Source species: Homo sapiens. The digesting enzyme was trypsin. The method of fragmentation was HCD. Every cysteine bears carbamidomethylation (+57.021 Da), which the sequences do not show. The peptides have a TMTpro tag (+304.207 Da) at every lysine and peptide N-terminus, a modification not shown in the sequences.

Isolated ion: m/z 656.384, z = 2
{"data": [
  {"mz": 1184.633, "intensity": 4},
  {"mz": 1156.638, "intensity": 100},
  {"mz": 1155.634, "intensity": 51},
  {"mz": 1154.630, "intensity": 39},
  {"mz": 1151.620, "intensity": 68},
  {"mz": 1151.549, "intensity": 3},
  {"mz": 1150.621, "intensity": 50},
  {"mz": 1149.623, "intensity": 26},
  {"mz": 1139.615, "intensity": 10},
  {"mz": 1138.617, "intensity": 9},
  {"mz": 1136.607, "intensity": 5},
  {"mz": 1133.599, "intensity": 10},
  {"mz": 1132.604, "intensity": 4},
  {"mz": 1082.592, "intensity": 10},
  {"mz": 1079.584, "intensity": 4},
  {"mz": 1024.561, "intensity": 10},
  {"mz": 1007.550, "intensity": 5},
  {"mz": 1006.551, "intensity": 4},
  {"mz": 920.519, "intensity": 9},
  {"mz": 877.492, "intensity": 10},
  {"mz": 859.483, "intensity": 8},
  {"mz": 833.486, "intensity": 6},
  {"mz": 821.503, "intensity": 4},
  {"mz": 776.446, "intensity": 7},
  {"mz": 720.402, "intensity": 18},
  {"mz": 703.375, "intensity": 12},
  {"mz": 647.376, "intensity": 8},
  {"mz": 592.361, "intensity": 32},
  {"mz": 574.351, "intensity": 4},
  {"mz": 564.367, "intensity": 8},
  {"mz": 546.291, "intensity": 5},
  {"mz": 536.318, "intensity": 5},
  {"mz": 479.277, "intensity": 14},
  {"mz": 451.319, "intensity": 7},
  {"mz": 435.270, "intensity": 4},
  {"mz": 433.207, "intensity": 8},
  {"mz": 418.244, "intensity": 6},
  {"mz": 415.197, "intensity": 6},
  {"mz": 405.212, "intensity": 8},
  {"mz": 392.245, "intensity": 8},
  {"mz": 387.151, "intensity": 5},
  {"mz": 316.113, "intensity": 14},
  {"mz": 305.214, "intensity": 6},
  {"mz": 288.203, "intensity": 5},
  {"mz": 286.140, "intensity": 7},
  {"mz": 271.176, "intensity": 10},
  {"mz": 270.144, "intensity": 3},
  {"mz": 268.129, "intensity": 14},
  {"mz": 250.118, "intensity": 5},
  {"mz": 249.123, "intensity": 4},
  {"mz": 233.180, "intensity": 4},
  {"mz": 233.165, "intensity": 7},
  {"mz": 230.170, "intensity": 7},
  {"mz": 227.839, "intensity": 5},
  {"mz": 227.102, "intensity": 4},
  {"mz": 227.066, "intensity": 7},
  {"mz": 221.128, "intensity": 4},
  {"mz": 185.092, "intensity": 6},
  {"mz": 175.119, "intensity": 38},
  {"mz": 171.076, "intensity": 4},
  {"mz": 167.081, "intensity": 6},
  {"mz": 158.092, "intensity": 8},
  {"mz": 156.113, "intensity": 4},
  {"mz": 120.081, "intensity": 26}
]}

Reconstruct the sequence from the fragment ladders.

The precursor's neutral mass is 1310.753 Da, given m/z 656.384 and charge 2+.

The y ions, taken from the C-terminus, build up from water plus a proton (19.018):
y1 175.119: +156.101 = R
y2 288.203: +113.084 = L/I
y3 435.270: +147.067 = F
y4 536.318: +101.048 = T
y6 720.402: +184.084 = a mass that would fit P + S
y7 833.486: +113.084 = L/I
y8 920.519: +87.033 = S
How far from the last y ion to MH+? 391.24 = S with the terminal +304.21

Take a proton (1.007) as the start and read the b series from the N-terminus:
b1 392.245: +391.238 = S with the terminal +304.21
b2 479.277: +87.032 = S
b3 592.361: +113.084 = L/I
b5 776.446: +184.085 = a mass that would fit P + S
b6 877.492: +101.046 = T
b7 1024.561: +147.069 = F
Final b -> MH+ less water: 269.19 = a mass that would fit L/I + R

Reading, N- to C-terminus: SSL[gap 184.085]TFLR (unresolved stretches are given as masses). Mass does not tell L from I, so L stands for either.

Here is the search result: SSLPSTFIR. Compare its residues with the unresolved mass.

- PS: calculated 184.085, observed 184.085
The whole peptide comes to 1310.752 Da, against 1310.753 measured.

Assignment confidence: 99%
Annotation:
| m/z | ion |
|---|---|
| 120.081 | Imm-F |
| 158.092 | y1-NH3 |
| 175.119 | y1 |
| 268.129 | PST-H2O internal |
| 271.176 | y2-NH3 |
| 286.140 | PST internal |
| 288.203 | y2 |
| 305.214 | whole tag |
| 392.245 | b1 |
| 418.244 | y3-NH3 |
| 433.207 | PSTF internal |
| 435.270 | y3 |
| 479.277 | b2 |
| 536.318 | y4 |
| 546.291 | PSTFI internal |
| 564.367 | a3 |
| 574.351 | b3-H2O |
| 592.361 | b3 |
| 647.376 | precursor-H2O^2 |
| 703.375 | y6-NH3 |
| 720.402 | y6 |
| 776.446 | b5 |
| 833.486 | y7 |
| 859.483 | b6-H2O |
| 877.492 | b6 |
| 920.519 | y8 |
| 1006.551 | b7-H2O |
| 1024.561 | b7 |